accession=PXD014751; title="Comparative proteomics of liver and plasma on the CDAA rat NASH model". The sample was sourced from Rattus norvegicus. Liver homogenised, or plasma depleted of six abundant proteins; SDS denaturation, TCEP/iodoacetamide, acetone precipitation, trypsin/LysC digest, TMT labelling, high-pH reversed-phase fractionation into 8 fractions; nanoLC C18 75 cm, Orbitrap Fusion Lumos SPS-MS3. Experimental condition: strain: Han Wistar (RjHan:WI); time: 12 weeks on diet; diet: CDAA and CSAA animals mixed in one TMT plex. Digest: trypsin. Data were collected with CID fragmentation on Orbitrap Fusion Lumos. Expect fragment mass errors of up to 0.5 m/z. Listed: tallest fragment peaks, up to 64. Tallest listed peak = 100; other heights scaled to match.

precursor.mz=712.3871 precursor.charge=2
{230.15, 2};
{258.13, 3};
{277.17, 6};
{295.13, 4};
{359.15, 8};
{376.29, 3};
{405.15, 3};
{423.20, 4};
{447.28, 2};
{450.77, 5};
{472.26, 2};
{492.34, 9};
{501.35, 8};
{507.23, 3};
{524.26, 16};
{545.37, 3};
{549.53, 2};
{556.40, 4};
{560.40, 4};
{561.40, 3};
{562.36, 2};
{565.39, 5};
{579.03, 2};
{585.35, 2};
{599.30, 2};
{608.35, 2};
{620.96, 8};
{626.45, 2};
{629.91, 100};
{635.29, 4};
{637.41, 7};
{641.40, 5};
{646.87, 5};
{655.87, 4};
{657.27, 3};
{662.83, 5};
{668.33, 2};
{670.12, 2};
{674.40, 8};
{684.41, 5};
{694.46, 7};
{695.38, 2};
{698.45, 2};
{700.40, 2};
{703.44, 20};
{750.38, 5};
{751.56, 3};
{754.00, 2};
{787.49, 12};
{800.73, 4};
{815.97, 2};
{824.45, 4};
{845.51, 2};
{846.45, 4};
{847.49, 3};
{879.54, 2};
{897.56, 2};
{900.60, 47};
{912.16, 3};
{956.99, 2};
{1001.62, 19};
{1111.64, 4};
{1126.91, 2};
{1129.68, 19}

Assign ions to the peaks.
295.13 -> y(2) | 423.20 -> y(3) | 524.26 -> y(4) | 637.41 -> y(5) | 750.38 -> y(6) | 879.54 -> y(7) | 545.37 -> b(3) | 674.40 -> b(4) | 787.49 -> b(5) | 900.60 -> b(6) | 1001.62 -> b(7) | 1129.68 -> b(8) | 277.17 -> y(2)-H2O | 405.15 -> y(3)-H2O | 507.23 -> y(4)-NH3 | 1111.64 -> b(8)-H2O | 703.44 -> precursor-H2O(2+) | 751.56 -> y(6)+i

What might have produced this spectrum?
[+229.1629]-MALELLTQEF (confidence 99%)

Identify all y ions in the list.
y2, y3, y4, y5, y6 and y7.

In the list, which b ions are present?
b3, b4, b5, b6, b7 and b8.